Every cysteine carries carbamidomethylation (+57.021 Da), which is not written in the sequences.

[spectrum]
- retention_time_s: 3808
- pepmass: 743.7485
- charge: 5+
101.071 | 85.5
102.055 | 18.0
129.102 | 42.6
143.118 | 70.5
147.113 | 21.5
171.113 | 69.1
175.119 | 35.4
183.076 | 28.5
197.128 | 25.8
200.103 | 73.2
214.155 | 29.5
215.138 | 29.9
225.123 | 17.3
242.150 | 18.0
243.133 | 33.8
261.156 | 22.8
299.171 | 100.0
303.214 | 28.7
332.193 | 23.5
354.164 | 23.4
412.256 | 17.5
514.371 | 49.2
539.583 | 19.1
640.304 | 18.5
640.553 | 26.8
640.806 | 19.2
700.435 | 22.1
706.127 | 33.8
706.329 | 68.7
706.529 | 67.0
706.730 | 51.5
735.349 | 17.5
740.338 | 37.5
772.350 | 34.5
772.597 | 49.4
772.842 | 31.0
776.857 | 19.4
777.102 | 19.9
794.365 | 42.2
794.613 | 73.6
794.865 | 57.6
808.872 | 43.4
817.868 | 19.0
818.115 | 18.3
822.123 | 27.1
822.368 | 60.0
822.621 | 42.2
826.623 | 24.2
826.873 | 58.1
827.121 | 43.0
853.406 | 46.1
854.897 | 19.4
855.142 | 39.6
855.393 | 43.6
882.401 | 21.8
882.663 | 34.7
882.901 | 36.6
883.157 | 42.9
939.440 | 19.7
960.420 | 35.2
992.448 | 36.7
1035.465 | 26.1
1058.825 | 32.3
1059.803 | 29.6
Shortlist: {"VAQLEAQCQEPCK(me)DSVQIHDTTGKDCQEIANK": 0.10, "VAQLEAQCQE(me)PCKDSVQIHDTTGKDCQEIANK": 0.10, "VAQLE(me)AQCQEPCKDSVQIHDTTGKDCQEIANK": 0.10, "VAQLEAQCQEPCKD(me)SVQIHDTTGKDCQEIANK": 0.05}
The fragments leave the site open.
Neutral mass: 3713.706 Da
Assignments for the first candidate:
y1	147.113
y2	261.156
y3	332.193
y13^2+	740.338
y14^2+	808.872
y14^3+	539.583
y22^3+	853.406
y25^3+	992.448
b2	171.113
b3	299.171
b4	412.256
y1-18	129.102
a2	143.118
imm Q	101.071
imm E	102.055

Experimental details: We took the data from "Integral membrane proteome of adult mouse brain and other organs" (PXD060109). Origin (species): Mus musculus. Recorded for this sample: genotype: wild type; material: lung; extract: integral membrane fraction (carbonate-extracted); time: adult. Protease: trypsin.